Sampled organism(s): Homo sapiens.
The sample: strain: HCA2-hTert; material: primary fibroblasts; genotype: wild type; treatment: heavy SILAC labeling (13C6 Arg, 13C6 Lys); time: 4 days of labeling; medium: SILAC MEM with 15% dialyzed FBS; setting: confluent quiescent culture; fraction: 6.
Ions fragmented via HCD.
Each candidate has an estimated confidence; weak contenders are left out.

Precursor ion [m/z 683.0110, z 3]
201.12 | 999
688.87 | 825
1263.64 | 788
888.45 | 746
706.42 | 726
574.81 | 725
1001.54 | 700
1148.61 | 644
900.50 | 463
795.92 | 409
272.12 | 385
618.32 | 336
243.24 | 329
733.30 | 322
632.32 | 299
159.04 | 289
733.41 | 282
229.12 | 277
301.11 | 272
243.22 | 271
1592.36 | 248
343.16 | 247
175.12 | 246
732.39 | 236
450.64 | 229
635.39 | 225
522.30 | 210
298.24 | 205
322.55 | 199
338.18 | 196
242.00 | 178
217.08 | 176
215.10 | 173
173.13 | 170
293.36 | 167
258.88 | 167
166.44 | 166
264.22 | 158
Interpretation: [+43.0058]-DLGQDVIDFTGHALALYR, 99%
Error: -2.9 ppm
Bond coverage: 13 of 17
Neutral mass: 2046.011 Da
Order not shown by the fragments: G3-Q4, D5-V6, G11-H12, A15-L16
Labelled peaks:
y1	175.12
y2	338.18
y4	522.30
y5	635.39
y6	706.42
y8	900.50
y9	1001.54
y10	1148.61
y10++	574.81
y11	1263.64
y11++	632.32
y12++	688.87
y14++	795.92
y16++	888.45
b1	159.04
b2	272.12
internal ID-CO	201.12
internal DV	215.10
internal ID	229.12
internal GQD	301.11
internal QDV	343.16